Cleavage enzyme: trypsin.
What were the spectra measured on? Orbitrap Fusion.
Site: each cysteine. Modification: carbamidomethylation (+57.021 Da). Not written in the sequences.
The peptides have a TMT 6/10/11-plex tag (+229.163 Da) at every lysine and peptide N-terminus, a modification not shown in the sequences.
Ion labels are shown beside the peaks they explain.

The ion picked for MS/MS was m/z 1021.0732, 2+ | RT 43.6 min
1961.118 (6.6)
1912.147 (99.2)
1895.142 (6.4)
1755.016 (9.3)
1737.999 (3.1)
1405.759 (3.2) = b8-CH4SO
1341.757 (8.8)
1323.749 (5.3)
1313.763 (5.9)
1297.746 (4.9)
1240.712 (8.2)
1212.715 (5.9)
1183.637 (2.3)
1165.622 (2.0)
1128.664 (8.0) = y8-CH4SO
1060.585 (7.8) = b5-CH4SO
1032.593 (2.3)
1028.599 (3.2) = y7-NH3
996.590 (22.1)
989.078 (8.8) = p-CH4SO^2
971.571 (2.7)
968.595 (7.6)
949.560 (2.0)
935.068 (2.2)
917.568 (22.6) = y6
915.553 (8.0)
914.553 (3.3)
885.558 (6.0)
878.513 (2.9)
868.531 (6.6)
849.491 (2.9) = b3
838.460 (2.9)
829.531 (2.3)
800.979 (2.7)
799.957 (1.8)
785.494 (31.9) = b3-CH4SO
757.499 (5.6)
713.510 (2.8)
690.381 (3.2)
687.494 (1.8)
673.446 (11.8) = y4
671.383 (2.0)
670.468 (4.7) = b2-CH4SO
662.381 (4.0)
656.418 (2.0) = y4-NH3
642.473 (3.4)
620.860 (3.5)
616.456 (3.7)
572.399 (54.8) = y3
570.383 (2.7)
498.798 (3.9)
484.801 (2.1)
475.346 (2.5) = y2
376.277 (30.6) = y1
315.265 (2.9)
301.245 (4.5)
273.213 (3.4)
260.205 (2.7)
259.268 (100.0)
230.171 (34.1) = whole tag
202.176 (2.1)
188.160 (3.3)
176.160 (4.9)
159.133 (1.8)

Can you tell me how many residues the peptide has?
The peptide has 11 residues.

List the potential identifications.
M(ox)KDM(ox)QPFTPVK, 99%

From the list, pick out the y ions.
y1, y2, y3, y4 and y6.

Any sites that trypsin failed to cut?
Missed cleavage count: 1; located after K2.

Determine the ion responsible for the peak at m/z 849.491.
m/z 849.491 represents b3, namely the first 3 residues (MKD), charge 1+.